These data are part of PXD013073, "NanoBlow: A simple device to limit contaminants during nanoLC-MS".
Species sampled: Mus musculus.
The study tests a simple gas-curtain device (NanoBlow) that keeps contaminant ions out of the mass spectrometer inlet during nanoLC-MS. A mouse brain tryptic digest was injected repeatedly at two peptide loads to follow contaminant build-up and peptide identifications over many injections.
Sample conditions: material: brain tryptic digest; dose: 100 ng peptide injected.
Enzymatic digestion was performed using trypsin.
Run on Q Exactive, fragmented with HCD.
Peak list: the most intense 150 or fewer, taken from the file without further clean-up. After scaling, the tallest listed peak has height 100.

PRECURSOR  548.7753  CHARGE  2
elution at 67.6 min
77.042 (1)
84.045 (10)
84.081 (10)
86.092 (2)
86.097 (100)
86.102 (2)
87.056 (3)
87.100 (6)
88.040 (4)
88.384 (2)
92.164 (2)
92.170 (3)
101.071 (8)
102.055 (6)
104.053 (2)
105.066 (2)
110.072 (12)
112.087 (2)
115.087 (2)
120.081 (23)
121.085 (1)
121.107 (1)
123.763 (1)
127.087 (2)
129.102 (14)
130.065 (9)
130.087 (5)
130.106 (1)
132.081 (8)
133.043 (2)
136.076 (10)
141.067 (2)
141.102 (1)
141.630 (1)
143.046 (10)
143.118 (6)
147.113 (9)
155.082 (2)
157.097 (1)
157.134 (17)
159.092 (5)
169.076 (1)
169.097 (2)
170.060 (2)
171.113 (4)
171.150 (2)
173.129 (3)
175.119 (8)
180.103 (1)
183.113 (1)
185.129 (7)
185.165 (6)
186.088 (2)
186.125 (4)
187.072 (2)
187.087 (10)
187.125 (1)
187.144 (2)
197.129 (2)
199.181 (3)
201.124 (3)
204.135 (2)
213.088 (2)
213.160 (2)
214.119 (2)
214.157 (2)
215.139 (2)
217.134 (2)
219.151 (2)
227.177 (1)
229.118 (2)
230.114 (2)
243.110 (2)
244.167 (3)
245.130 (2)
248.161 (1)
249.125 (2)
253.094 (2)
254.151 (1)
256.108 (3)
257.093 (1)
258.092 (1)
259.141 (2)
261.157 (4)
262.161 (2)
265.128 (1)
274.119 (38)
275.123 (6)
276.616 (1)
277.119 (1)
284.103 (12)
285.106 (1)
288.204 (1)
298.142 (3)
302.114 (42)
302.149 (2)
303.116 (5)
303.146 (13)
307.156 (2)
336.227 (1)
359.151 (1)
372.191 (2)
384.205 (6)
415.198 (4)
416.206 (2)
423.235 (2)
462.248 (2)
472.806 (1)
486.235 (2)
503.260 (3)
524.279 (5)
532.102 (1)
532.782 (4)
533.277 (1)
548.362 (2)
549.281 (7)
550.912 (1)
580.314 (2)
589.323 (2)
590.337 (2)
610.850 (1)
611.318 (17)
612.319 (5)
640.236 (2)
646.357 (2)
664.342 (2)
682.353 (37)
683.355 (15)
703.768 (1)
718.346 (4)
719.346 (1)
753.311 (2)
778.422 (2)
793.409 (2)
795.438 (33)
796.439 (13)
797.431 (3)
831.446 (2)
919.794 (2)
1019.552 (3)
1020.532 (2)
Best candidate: DWLASTFTR
Posterior probability: 99%
Other contenders: nothing close
Elemental formula: C50H73N13O15
Calculated mass: 1095.5349 Da
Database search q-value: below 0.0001
Neutral mass: 1095.536 Da
Residues the ladder does not order: D1-W2, F7-T8
Fragment annotation:
175.119 → y1
423.235 → y3
524.279 → y4
611.318 → y5
682.353 → y6
795.438 → y7
302.114 → b2
415.198 → b3
486.235 → b4
259.141 → y2-NH3
664.342 → y6-H2O
284.103 → b2-H2O
88.040 → a1
274.119 → a2
157.134 → internal LA-CO
185.129 → internal LA
249.125 → internal TF
86.097 → imm. L/I
112.087 → imm. R-NH3
120.081 → imm. F
159.092 → imm. W
87.100 → imm. L/I 13C
121.085 → imm. F 13C
275.123 → a2 13C
285.106 → b2-H2O 13C
303.116 → b2 13C
612.319 → y5 13C
683.355 → y6 13C
796.439 → y7 13C